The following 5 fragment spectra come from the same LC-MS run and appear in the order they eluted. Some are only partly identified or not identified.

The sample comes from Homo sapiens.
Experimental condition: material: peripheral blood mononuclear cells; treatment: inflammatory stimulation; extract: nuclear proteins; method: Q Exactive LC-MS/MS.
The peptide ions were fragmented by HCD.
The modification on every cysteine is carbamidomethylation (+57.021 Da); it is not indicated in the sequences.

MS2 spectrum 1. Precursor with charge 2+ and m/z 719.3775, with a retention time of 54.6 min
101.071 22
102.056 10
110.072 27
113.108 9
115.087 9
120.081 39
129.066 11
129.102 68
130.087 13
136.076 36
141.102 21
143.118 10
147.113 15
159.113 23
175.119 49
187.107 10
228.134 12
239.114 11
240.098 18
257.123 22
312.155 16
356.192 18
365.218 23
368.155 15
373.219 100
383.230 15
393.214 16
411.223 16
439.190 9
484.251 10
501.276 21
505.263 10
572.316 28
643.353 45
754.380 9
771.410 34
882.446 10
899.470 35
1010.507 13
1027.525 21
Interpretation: [Gln->pyro-Glu]-QLSVQQQAAQPTR (near certain, 99%)
Chemical formula: C60H100N20O21
Protein match: YTH domain-containing family protein 2 (YTHDF2, Q9Y5A9)
Precursor neutral mass: 1436.740 Da
Labelled peaks:
y1: 175.119
y3: 373.219
y4: 501.276
y5: 572.316
y6: 643.353
y7: 771.410
y8: 899.470
y9: 1027.525
b3: 312.155
b4: 411.223
y3-NH3: 356.192
y4-NH3: 484.251
y7-NH3: 754.380
y8-NH3: 882.446
y9-NH3: 1010.507
y9-H2O²⁺: 505.263
b4-H2O: 393.214
a4: 383.230
internal SV-CO: 159.113
internal SV: 187.107
internal VQ: 228.134
internal QQ: 257.123
immonium Q: 101.071

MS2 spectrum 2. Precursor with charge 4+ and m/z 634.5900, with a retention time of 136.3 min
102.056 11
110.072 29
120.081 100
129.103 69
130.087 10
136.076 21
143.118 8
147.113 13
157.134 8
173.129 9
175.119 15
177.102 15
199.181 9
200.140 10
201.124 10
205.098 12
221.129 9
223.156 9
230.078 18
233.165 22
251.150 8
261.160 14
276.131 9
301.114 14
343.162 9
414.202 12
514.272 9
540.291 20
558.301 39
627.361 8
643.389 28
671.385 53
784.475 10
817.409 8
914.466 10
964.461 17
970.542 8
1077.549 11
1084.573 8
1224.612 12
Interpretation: RQATTIIADNIIFLSDQTKEKE at M+1 (likely, 70%); RQATTIIADN[Deamidated]IIFLSDQTKEKE (long shot, 20%)
Deamidation and a 13C precursor both add about 1 Da.
Protein match: Single-stranded DNA-binding protein, mitochondrial (SSBP1, Q04837)
Precursor neutral mass: 2534.331 Da (M+1 peak)
Labelled peaks for the first candidate:
y8: 964.461
y9: 1077.549
y10: 1224.612
b5: 558.301
b6: 671.385
b7: 784.475
b9: 970.542
b10: 1084.573
b5-H2O: 540.291
a6: 643.389
internal ADN: 301.114
internal DNI: 343.162
internal IADN: 414.202
immonium E: 102.056
immonium F: 120.081

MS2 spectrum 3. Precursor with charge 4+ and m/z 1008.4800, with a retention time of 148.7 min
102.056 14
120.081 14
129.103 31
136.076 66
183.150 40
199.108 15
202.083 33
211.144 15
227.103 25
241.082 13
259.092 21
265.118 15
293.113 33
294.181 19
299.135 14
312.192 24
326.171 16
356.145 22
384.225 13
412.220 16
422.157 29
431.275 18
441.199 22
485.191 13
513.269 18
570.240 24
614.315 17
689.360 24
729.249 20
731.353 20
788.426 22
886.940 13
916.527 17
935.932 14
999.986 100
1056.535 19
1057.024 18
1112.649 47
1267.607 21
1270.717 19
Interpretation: SNPLTSSQPIDDEIYEELPEEEEDSAPVKVEEQRK at M+1 (very likely, 90%)
Chemical formula: C171H269N43O69
Protein match: Src kinase-associated phosphoprotein 2 (SKAP2, O75563)
Precursor neutral mass: 4029.891 Da (M+1 peak)
Labelled peaks:
y3: 431.275
y5: 689.360
y6: 788.426
y7: 916.527
y9: 1112.649
y11: 1270.717
y15²⁺: 886.940
y17²⁺: 999.986
y18²⁺: 1056.535
b2: 202.083
b3: 299.135
b4: 412.220
b5: 513.269
y1-H2O: 129.103
a4: 384.225
internal PL-CO: 183.150
internal PE-CO: 199.108
internal PL: 211.144
internal PE: 227.103
internal EE-H2O: 241.082
internal EE: 259.092
internal YE-CO: 265.118
internal YE: 293.113
internal PLT-H2O: 294.181
internal PLT: 312.192
internal PID: 326.171
internal PEE: 356.145
internal YEE: 422.157
internal PIDD: 441.199
internal PEEE: 485.191
internal PIDDE: 570.240
internal PLTSSQ: 614.315
immonium E: 102.056
immonium Y: 136.076

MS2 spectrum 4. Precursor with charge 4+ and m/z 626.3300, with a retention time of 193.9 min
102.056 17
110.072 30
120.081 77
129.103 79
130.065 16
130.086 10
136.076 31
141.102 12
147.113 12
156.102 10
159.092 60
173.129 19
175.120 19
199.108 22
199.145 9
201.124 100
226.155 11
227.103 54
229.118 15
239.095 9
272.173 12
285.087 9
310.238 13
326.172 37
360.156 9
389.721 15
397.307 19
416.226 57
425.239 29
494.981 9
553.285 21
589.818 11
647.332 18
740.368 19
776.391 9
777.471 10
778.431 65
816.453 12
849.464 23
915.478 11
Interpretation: DIPEVVVSLAWDESLAPKHPGSR (very likely, 90%)
Chemical formula: C112H176N30O35
Precursor neutral mass: 2501.291 Da
Labelled peaks:
y1: 175.120
y4: 416.226
y5: 553.285
y7: 778.431
y7²⁺: 389.721
y8: 849.464
y8²⁺: 425.239
y11²⁺: 589.818
y12²⁺: 647.332
y13²⁺: 740.368
b2: 229.118
b3: 326.172
a2: 201.124
internal PE-CO: 199.108
internal VV: 199.145
internal PK: 226.155
internal PE: 227.103
immonium E: 102.056
immonium H: 110.072
immonium W: 159.092

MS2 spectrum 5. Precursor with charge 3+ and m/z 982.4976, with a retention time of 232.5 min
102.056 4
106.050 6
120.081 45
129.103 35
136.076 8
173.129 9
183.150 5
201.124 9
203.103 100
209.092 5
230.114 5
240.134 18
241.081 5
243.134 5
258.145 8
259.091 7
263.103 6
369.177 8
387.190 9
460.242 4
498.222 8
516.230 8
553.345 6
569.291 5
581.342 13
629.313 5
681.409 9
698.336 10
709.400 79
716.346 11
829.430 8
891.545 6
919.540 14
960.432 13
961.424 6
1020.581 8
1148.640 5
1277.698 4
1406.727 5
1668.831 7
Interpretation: [Gln->pyro-Glu]-QRLSIQPLTQEEFDFVLSLEEKEPS (very likely, 90%)
Chemical formula: C132H205N31O45
Protein match: Thymocyte nuclear protein 1 (THYN1, Q9P016)
Precursor neutral mass: 2944.471 Da
Labelled peaks:
y1: 106.050
y2: 203.103
y4: 460.242
b5: 581.342
b6: 709.400
b8: 919.540
b9: 1020.581
b10: 1148.640
b11: 1277.698
b12: 1406.727
b14: 1668.831
a5: 553.345
a6: 681.409
a8: 891.545
internal LS-CO: 173.129
internal LS: 201.124
internal TQ: 230.114
internal EK-H2O: 240.134
internal EE-H2O: 241.081
internal LE: 243.134
internal EK: 258.145
internal EE: 259.091
internal FD: 263.103
internal EEK-H2O: 369.177
internal EEK: 387.190
internal EEKE: 516.230
internal PLTQE: 569.291
internal PLTQEE: 698.336
immonium E: 102.056
immonium F: 120.081